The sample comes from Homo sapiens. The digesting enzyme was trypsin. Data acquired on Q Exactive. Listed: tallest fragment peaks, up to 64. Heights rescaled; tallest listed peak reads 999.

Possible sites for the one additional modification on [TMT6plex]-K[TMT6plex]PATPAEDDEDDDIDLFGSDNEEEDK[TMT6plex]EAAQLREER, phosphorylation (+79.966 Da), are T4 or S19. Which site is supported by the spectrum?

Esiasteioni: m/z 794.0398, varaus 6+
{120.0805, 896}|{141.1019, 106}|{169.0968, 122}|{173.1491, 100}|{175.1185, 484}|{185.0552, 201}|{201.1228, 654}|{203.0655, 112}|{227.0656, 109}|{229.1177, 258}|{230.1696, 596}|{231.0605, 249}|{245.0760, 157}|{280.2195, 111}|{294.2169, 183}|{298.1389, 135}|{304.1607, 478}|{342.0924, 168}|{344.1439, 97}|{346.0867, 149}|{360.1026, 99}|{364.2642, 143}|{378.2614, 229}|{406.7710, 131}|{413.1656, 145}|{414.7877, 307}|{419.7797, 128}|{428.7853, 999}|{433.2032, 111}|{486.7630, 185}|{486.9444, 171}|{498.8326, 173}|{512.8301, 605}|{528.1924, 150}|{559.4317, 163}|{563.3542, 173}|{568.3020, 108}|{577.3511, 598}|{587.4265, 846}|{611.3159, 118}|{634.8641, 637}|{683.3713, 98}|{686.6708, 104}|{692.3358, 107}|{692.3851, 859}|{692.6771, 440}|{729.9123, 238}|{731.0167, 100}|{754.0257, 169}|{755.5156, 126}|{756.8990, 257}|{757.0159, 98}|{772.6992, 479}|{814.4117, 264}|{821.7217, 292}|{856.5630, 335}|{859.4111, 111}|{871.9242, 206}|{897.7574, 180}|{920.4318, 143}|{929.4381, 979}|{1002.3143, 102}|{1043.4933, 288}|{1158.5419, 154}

Placement on S19 fits b4++ at 428.7853, b8++ at 634.8641 and b13++ at 929.4381; placement on T4 does not. The modification is assigned to S19: [TMT6plex]-K[TMT6plex]PATPAEDDEDDDIDLFGS[Phospho]DNEEEDK[TMT6plex]EAAQLREER.

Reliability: confident
Peak assignments: 120.0805 (imm(F)); 141.1019 (int(PA-CO)); 169.0968 (int(PA)); 175.1185 (y1+); 201.1228 (int(DI-CO)); 203.0655 (int(DD-CO)); 227.0656 (int(ED-H2O)); 229.1177 (int(DI)); 230.1696 (whole tag); 231.0605 (int(DD)); 245.0760 (int(ED)); 294.2169 (b1++); 298.1389 (int(PAE)); 304.1607 (y2+); 342.0924 (int(EDD-H2O)); 344.1439 (int(DDI)); 346.0867 (int(DDD)); 360.1026 (int(EDD)); 378.2614 (b3++); 413.1656 (int(PAED)); 419.7797 (b4-H2O++); 428.7853 (b4++); 433.2032 (y3+); 486.7630 (y8++); 486.9444 (y10+++); 512.8301 (b6++); 528.1924 (int(PAEDD)); 559.4317 (a1+); 568.3020 (y12+++); 577.3511 (b7++); 587.4265 (b1+); 611.3159 (y13+++); 634.8641 (b8++); 683.3713 (b9-H2O++); 729.9123 (y10++); 755.5156 (b3+); 756.8990 (b10++); 814.4117 (b11++); 856.5630 (b4+); 871.9242 (b12++); 920.4318 (b13-H2O++); 929.4381 (b13++); 1043.4933 (b15++); 1158.5419 (y18-H3PO4++)